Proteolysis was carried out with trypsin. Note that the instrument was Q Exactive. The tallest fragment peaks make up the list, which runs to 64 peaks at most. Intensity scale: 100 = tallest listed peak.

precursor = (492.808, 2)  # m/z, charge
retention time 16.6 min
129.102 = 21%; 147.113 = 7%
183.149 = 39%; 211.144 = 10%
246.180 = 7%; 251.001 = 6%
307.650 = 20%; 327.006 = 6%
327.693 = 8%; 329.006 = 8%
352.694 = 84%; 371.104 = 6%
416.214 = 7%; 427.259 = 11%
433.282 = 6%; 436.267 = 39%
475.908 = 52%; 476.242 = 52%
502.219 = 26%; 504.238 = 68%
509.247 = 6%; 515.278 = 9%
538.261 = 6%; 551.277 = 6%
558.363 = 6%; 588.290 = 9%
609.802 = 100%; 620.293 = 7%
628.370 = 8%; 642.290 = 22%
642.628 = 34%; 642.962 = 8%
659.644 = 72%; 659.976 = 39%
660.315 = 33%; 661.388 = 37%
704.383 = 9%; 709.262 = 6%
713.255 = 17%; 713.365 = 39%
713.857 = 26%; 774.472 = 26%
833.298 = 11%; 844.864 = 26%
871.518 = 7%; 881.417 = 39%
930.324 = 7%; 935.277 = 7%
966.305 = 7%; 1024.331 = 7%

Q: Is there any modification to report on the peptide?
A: No reportable modification.

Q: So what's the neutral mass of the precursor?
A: Take the m/z, subtract 1.00728, multiply what remains by 2, and you get 983.601 Da.

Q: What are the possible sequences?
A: {"LPLTGKEVK": "firm, 98%"}

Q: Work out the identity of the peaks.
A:
* 147.113 = y1
* 246.180 = y2
* 661.388 = y6
* 774.472 = y7
* 871.518 = y8
* 436.267 = y8 2+
* 211.144 = b2
* 129.102 = y1-H2O
* 427.259 = y8-H2O 2+
* 183.149 = a2

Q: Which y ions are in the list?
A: y1, y2, y6, y7 and y8.

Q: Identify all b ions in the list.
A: b2.